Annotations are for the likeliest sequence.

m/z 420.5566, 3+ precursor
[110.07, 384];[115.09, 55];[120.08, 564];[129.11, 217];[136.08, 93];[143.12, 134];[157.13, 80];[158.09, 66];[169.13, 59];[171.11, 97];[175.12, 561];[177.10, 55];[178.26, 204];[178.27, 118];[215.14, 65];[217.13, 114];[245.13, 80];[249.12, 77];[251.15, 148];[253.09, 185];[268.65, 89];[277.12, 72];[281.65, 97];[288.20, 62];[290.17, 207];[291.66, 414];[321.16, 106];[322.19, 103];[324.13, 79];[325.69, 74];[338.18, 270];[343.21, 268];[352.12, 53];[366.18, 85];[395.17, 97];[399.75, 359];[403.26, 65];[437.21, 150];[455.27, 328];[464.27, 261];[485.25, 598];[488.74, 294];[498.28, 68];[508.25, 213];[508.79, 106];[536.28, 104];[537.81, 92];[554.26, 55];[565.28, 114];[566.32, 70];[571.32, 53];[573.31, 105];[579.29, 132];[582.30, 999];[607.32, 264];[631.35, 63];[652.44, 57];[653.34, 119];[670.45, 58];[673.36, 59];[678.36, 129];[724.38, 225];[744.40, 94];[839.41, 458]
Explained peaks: 175.12 (y1) | 338.18 (y2) | 485.25 (y3) | 582.30 (y4) | 291.66 (y4 2+) | 653.34 (y5) | 724.38 (y6) | 839.41 (y7) | 488.74 (y8 2+) | 171.11 (b2) | 536.28 (b5) | 268.65 (b5 2+) | 607.32 (b6) | 678.36 (b7) | 158.09 (y1-NH3) | 321.16 (y2-NH3) | 565.28 (y4-NH3) | 143.12 (a2) | 217.13 (int(PF-CO)) | 245.13 (int(PF)) | 251.15 (int(LH)) | 253.09 (int(HD)) | 322.19 (int(ALH)) | 324.13 (int(HDA)) | 366.18 (int(LHD)) | 395.17 (int(HDAA)) | 437.21 (int(ALHD)) | 110.07 (immonium H) | 120.08 (immonium F) | 136.08 (immonium Y)
Assignment: VALHDAAPFYR (0.99)
PTMs: none | Formula: C59H86N16O15 | Theoretical neutral mass: 1258.6459 Da | Precursor mass error: +1.7 ppm | Bonds covered: 9 of 10 | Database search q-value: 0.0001 | Source protein: Probable transcriptional regulator protein (RHE_CH02582, Q2K731) | Taxon: Rhizobium etli | Measured neutral mass: 1258.648 Da | Order taken from the database: V1-A2

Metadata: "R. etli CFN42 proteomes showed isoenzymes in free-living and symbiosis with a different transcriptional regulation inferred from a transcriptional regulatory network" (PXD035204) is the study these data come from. Organism(s): Rhizobium etli CFN 42. Conditions of this sample: strain: CFN42; material: free-living cells; setting: free-living culture; time: 6 h growth; medium: minimal medium with ammonium chloride and succinate. Digestion: trypsin. The measurements used LTQ as the mass spectrometer and HCD for fragmentation.